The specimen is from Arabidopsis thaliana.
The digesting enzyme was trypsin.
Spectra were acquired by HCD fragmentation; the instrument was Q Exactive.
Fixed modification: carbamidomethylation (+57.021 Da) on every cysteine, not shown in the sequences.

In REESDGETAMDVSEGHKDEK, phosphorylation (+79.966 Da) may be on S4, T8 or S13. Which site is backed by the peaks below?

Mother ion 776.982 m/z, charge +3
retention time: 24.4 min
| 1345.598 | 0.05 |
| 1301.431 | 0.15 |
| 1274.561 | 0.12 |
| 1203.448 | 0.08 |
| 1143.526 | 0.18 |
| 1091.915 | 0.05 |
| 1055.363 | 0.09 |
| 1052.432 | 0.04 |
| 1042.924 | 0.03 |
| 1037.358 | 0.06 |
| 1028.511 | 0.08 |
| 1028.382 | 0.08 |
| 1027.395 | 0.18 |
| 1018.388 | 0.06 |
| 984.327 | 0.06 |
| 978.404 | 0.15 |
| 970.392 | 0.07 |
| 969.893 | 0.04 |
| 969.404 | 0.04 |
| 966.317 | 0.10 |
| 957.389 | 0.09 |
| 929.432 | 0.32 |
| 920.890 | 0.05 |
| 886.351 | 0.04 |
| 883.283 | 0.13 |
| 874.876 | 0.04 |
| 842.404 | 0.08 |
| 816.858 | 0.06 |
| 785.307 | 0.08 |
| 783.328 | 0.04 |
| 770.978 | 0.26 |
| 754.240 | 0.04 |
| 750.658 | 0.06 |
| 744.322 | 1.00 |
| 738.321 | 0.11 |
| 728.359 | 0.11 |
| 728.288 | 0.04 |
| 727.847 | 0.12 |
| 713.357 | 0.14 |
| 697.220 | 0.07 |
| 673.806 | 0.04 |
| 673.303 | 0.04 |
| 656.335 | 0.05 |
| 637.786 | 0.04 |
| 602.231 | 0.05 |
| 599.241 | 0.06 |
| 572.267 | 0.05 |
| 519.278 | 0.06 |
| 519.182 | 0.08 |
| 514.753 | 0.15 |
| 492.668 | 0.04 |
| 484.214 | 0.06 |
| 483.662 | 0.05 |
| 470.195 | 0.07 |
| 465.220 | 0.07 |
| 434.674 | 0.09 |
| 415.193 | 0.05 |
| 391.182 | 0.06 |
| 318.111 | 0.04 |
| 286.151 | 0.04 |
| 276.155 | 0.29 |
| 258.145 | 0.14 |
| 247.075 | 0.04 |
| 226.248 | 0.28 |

Placement on S4 fits b_5 at 697.220, y_15++ at 816.858 and b_7 at 883.283; placement on T8 does not. Judged by y_8 at 929.432, y_10 at 1143.526 and b_11 at 1301.431, the fit is to S4 and not to S13. The peptide is REES[Phospho]DGETAMDVSEGHKDEK, with the modification on S4.

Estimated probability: 99%
Annotation:
247.075 int MD
258.145 y_2-H2O
276.155 y_2
286.151 b_2
318.111 int AMD
391.182 y_3
415.193 b_3
465.220 y_8++
483.662 b_8-H2O++
484.214 b_4-H3PO4
492.668 b_8++
514.753 y_9++
519.182 b_9-H2O++
519.278 y_4
572.267 y_10++
599.241 b_5-H3PO4
602.231 b_11-H3PO4++
637.786 y_11++
656.335 y_5
673.303 y_12++
673.806 y_12++ iso1
697.220 b_5
713.357 y_6
744.322 p-H3PO4+++
754.240 b_6
770.978 p-H2O+++
785.307 b_7-H3PO4
816.858 y_15++
842.404 y_7
883.283 b_7
886.351 b_8-H3PO4
920.890 b_17-H3PO4++
929.432 y_8
957.389 b_9-H3PO4
966.317 b_8-H2O
978.404 b_18-H3PO4++
984.327 b_8
1018.388 b_18-H2O++
1027.395 b_18++
1037.358 b_9-H2O
1042.924 b_19-H3PO4++
1055.363 b_9
1091.915 b_19++
1143.526 y_10
1203.448 b_11-H3PO4
1274.561 y_11
1301.431 b_11
1345.598 y_12